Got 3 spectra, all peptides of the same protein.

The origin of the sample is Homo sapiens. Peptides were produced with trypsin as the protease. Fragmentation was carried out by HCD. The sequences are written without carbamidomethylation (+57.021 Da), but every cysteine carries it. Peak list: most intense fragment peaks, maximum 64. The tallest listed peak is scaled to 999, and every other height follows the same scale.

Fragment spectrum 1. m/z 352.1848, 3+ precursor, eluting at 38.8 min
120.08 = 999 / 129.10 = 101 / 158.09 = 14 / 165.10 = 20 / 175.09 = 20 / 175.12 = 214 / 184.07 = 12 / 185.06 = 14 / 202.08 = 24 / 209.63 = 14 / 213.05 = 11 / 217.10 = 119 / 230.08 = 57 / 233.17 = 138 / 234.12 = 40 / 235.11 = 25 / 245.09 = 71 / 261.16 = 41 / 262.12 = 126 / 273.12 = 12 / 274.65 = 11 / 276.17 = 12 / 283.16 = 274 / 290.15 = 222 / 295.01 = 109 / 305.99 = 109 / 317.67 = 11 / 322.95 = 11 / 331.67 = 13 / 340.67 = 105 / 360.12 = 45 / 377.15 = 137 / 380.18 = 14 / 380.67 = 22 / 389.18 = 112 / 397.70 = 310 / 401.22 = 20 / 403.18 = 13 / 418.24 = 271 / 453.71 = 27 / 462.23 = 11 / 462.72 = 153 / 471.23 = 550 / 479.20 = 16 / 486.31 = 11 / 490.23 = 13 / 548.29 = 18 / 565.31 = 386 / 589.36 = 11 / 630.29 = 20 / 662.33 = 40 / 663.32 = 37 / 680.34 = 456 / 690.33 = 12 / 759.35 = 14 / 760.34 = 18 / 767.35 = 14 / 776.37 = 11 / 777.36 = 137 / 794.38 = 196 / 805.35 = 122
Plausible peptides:
1) IFNDFKDR 0.99
Fragment annotation: 120.08 -> imm F | 158.09 -> y1-NH3 | 175.12 -> y1 | 202.08 -> internal ND-CO | 209.63 -> y3++ | 230.08 -> internal ND | 233.17 -> a2 | 234.12 -> internal FN-CO | 261.16 -> b2 | 262.12 -> internal FN | 273.12 -> y2-NH3 | 274.65 -> y4-NH3++ | 276.17 -> internal FK | 283.16 -> y4++ | 290.15 -> y2 | 331.67 -> y5-H2O++ | 340.67 -> y5++ | 377.15 -> internal FND | 389.18 -> y6-NH3++ | 397.70 -> y6++ | 401.22 -> y3-NH3 | 418.24 -> y3 | 462.23 -> y7-H2O++ | 462.72 -> y7-NH3++ | 471.23 -> y7++ | 490.23 -> b4 | 548.29 -> y4-NH3 | 565.31 -> y4 | 662.33 -> y5-H2O | 680.34 -> y5 | 776.37 -> y6-H2O | 777.36 -> y6-NH3 | 794.38 -> y6

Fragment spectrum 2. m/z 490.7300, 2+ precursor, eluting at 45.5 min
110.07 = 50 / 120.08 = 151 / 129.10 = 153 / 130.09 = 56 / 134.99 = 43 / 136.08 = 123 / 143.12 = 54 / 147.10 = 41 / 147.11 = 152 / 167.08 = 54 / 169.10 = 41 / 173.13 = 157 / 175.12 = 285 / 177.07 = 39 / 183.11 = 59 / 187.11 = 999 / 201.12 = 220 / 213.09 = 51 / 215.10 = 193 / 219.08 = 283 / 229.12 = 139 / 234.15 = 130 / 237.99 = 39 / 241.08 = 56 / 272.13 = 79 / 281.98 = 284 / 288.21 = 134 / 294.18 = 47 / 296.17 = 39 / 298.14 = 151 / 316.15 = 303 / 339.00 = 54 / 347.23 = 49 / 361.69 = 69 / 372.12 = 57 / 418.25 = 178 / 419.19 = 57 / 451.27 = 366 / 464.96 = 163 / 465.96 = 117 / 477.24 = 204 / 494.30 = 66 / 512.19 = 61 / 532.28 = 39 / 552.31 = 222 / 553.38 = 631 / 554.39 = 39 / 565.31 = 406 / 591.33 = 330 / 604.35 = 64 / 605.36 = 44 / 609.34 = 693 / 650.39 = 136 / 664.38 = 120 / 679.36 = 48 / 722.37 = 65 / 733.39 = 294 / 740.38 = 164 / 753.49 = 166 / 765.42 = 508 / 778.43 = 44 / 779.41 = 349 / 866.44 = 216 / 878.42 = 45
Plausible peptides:
1) [Gln->pyro-Glu]-QEMGTYLR 0.90
Fragment annotation: 136.08 -> imm Y | 175.12 -> y1 | 213.09 -> a2 | 241.08 -> b2 | 288.21 -> y2 | 296.17 -> y5-H2O++ | 361.69 -> y6-H2O++ | 372.12 -> b3 | 451.27 -> y3 | 512.19 -> b5-H2O | 552.31 -> y4 | 591.33 -> y5-H2O | 609.34 -> y5 | 722.37 -> y6-H2O | 740.38 -> y6
Probably mixed in: LSDVFGSVR (2+), giving 201.12 -> b2 | 316.15 -> b3 | 418.25 -> y4 | 565.31 -> y5 | 664.38 -> y6 | 779.41 -> y7 | 866.44 -> y8

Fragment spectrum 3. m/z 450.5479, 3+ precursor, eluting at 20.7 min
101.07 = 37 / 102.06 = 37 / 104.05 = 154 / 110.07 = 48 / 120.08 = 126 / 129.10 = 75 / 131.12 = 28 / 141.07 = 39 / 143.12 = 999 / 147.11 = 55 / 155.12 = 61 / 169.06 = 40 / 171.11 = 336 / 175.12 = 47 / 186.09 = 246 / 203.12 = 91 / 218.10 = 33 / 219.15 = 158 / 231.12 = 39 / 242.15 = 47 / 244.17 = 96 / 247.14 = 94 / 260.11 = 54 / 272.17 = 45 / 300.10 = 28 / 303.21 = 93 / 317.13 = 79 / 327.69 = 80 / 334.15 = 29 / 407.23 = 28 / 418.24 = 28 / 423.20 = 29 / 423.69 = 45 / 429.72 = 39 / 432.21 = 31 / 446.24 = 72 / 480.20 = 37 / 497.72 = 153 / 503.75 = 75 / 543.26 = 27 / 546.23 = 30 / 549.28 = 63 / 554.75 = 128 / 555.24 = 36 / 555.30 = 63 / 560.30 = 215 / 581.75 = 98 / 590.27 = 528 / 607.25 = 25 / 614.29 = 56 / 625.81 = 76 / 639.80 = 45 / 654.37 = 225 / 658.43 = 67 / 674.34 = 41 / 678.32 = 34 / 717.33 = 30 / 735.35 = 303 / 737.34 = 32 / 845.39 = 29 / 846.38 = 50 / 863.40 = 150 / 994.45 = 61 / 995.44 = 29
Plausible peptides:
1) AVANMQGEMDRK 0.99
Fragment annotation: 101.07 -> imm Q | 102.06 -> imm E | 104.05 -> imm M | 129.10 -> y1-H2O | 143.12 -> a2 | 147.11 -> y1 | 171.11 -> b2 | 186.09 -> internal AN | 242.15 -> b3 | 260.11 -> internal MQ | 303.21 -> y2 | 317.13 -> internal ANM | 418.24 -> y3 | 423.20 -> y7-H2O++ | 423.69 -> y7-NH3++ | 432.21 -> y7++ | 497.72 -> y8++ | 546.23 -> y9-NH3++ | 549.28 -> y4 | 554.75 -> y9++ | 581.75 -> y10-NH3++ | 590.27 -> y10++ | 639.80 -> y11++ | 678.32 -> y5 | 717.33 -> y6-H2O | 735.35 -> y6 | 845.39 -> y7-H2O | 846.38 -> y7-NH3 | 863.40 -> y7 | 994.45 -> y8

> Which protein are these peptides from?
Zinc finger MYND domain-containing protein 11 (ZMYND11, Q15326).

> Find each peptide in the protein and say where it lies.
QEMGTYLR (156-163), IFNDFKDR (474-481), AVANMQGEMDRK (516-527).

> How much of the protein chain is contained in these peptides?
5%, that is 28 of 602 residues.